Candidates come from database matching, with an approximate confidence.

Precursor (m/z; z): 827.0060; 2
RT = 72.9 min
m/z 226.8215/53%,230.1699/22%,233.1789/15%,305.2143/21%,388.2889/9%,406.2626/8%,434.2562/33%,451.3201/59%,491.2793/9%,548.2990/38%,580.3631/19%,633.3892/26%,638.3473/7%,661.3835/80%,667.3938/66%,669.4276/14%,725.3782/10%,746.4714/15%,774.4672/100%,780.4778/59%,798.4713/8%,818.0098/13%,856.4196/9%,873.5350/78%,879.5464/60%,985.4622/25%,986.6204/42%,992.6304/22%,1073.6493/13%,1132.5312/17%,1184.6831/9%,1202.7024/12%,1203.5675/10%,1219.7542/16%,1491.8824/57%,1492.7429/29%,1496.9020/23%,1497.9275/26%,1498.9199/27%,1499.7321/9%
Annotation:
774.47 → b4
661.38 → b3
873.54 → b5
667.39 → y3
879.55 → y5
451.32 → y1
780.48 → y4
986.62 → b6
548.30 → b2
434.26 → b1
633.39 → a3
992.63 → y6
305.21 → whole tag
580.36 → y2
1219.75 → y8
746.47 → a4
1073.65 → b7
1202.70 → b8
1184.68 → b8-H2O
406.26 → a1
Sequence: (tmtpro)-ENLIVLSEK(tmtpro) 99%
Precursor error: -1.9 ppm; Explained intensity: 66%; Backbone bonds with an ion: 8 of 8; From protein: Mannose-6-phosphate isomerase (manA, Q6MJ64); Taxon: Bdellovibrio bacteriovorus; Measured neutral mass: 1651.997 Da
Likely also present: (tmtpro)-GEFSMEFAK(tmtpro), 2+, precursor 827.44. Ions: b2 491.28, b3 638.35, y3 669.43, b4 725.38, y4 798.47, b5 856.42, b6 985.46, b7 1132.53, b8 1203.57

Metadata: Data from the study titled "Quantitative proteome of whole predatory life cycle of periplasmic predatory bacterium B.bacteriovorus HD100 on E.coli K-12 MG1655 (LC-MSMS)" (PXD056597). Species: Bdellovibrio bacteriovorus HD100. Recorded for this sample: strain: HD100 and K-12 MG1655; material: cell pellet; genotype: wild type; medium: Ca/HEPES buffer. Digestion was done with trypsin. Data acquired on Orbitrap Fusion Lumos.